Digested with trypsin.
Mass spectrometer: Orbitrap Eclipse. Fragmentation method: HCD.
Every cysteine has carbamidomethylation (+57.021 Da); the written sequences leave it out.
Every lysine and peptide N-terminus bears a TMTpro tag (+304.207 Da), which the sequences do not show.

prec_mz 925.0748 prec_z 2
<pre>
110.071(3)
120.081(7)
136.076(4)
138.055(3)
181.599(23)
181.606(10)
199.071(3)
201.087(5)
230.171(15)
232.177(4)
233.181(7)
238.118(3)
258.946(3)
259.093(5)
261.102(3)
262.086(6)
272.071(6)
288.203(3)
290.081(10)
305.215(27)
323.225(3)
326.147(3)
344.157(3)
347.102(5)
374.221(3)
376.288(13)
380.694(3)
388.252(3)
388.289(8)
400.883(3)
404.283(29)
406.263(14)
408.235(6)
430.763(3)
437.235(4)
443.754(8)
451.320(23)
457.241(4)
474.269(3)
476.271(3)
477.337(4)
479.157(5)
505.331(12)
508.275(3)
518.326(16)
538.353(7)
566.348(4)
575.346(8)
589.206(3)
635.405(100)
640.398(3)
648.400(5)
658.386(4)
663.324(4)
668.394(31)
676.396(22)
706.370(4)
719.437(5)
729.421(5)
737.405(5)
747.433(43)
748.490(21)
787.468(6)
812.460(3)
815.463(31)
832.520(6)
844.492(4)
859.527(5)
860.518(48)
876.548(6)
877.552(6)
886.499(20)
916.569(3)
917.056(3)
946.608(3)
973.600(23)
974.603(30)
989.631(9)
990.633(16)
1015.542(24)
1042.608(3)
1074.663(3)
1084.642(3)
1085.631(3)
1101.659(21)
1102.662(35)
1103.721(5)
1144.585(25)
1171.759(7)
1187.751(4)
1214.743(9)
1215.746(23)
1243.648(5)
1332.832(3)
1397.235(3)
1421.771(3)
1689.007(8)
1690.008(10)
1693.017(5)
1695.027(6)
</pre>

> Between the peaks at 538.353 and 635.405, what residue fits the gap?
The gap equals 97.052 and corresponds to proline (P), which has a residue mass of 97.053.

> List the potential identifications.
VNGTAIIQLPSK
Confidence in the match: 0.99

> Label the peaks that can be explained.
[(451.32, "y1"), (538.35, "y2"), (635.41, "y3"), (748.49, "y4"), (876.55, "y5"), (989.63, "y6"), (404.28, "b1"), (518.33, "b2"), (575.35, "b3"), (676.40, "b4"), (747.43, "b5"), (860.52, "b6"), (973.60, "b7"), (1101.66, "b8"), (1214.74, "b9"), (859.53, "y5-NH3"), (658.39, "b4-H2O"), (729.42, "b5-H2O"), (1084.64, "b8-NH3"), (376.29, "a1"), (648.40, "a4"), (719.44, "a5"), (832.52, "a6"), (916.57, "p-NH3(2+)"), (344.16, "internal NGTA"), (305.22, "whole tag"), (877.55, "y5 iso1")]